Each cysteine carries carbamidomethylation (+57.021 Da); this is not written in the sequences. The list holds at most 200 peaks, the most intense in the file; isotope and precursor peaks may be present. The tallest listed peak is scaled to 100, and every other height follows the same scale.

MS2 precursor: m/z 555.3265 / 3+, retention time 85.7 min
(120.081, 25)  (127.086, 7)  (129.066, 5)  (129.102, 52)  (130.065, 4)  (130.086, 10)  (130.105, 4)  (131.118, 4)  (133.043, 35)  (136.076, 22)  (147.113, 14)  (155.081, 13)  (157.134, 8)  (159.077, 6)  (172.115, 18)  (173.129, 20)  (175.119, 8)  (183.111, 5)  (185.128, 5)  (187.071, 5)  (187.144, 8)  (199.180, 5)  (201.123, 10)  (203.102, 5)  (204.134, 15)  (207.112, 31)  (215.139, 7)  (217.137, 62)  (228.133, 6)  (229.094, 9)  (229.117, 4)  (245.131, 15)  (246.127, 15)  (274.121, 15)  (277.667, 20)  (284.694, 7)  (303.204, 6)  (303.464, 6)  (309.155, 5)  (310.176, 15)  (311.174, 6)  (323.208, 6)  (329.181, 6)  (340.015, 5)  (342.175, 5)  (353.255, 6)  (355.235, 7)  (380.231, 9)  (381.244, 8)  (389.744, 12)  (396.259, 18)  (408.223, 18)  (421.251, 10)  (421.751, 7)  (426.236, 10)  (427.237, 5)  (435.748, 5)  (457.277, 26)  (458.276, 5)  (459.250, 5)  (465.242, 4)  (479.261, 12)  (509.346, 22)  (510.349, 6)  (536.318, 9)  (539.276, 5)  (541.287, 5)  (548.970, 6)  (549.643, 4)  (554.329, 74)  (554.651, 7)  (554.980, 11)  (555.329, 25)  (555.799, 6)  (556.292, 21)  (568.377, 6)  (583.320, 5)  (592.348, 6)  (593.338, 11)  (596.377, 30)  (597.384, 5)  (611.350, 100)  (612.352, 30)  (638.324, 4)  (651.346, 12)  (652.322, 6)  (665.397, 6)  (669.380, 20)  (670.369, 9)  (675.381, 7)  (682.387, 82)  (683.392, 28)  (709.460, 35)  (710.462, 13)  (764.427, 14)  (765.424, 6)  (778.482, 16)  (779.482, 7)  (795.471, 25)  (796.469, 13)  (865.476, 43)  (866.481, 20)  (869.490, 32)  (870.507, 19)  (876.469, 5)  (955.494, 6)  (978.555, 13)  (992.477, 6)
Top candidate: SLKGPILCLAGPPGVGK - firm, 99%
Modified residues: only the fixed ones
Chemical formula: C75H130N20O20S
Theoretical neutral mass: 1662.9491 Da
Mass error: +5.1 ppm
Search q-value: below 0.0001
Protein match: Lon protease (lon, A0ABM5LZH6)
Residues: 344-360
Neutral mass: 1662.958 Da
Ion assignments: 129.102 y1-H2O, 130.086 y1-NH3, 130.105 y1-H2O isotope, 133.043 imm C(cam), 147.113 y1, 173.129 a2, 183.111 b2-H2O, 201.123 b2, 204.134 y2, 277.667 y6 2+, 303.204 y3, 309.155 internal-GPPG, 311.174 internal-PGVG, 355.235 b7 2+, 396.259 internal-LKGP, 408.223 internal-PPGVG, 457.277 y5, 458.276 y5 isotope, 549.643 prec-NH3 3+, 568.377 a6, 596.377 b6, 597.384 b6 isotope, 611.350 y7, 612.352 y7 isotope, 682.387 y8, 683.392 y8 isotope, 709.460 b7, 710.462 b7 isotope, 795.471 y9, 796.469 y9 isotope, 869.490 b8, 955.494 y10

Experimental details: Species: Bacillus atrophaeus ATCC 9372. Recorded for this sample: strain: ATCC 9372; material: spores; extract: SDS-PAGE single band, trypsin digest. Proteins were proteolysed with trypsin. MS/MS acquired on Q Exactive HF.